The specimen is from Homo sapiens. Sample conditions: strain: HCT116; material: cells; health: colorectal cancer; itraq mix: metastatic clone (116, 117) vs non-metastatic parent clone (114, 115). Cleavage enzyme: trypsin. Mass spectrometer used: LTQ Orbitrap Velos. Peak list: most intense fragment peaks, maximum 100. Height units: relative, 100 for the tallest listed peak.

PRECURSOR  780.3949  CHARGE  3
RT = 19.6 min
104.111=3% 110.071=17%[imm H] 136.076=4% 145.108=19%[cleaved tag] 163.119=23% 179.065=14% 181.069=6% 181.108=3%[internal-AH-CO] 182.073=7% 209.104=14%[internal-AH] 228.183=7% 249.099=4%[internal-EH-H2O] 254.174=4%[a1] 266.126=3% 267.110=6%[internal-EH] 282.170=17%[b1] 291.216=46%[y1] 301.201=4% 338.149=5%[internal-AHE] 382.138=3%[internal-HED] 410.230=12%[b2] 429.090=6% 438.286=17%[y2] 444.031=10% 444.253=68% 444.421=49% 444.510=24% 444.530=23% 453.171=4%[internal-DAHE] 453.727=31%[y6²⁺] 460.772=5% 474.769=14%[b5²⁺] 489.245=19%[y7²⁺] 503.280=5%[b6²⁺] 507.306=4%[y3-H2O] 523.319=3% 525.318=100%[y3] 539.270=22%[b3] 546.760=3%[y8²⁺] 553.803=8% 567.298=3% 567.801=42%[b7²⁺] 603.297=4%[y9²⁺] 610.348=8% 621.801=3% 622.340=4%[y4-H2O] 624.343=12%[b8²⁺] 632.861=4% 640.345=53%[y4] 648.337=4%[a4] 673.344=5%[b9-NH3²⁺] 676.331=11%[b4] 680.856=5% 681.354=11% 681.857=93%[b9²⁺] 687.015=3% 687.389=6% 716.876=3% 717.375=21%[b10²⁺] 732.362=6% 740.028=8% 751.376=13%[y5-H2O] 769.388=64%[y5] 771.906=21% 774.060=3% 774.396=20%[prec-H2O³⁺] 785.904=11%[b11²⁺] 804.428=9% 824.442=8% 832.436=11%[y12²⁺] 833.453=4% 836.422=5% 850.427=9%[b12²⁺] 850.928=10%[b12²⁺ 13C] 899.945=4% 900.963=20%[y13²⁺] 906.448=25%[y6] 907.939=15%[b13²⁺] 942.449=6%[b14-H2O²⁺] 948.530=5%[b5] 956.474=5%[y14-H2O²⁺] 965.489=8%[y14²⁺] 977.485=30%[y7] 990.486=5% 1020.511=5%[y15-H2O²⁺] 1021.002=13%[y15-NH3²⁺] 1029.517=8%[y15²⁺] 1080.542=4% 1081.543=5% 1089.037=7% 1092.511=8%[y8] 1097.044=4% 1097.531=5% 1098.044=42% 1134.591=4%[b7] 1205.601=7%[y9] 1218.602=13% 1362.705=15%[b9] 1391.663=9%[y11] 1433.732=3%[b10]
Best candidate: (itraq4)-HQEHK(itraq4)GEIDAHEDSFK(itraq4) [very high]
Mods: an iTRAQ 4-plex tag on the N-terminus, an iTRAQ 4-plex tag on K5 and an iTRAQ 4-plex tag on K16
Theoretical neutral mass: 2338.1667 Da
Error: -1.7 ppm
Intensity explained: 67%
Taxon: Homo sapiens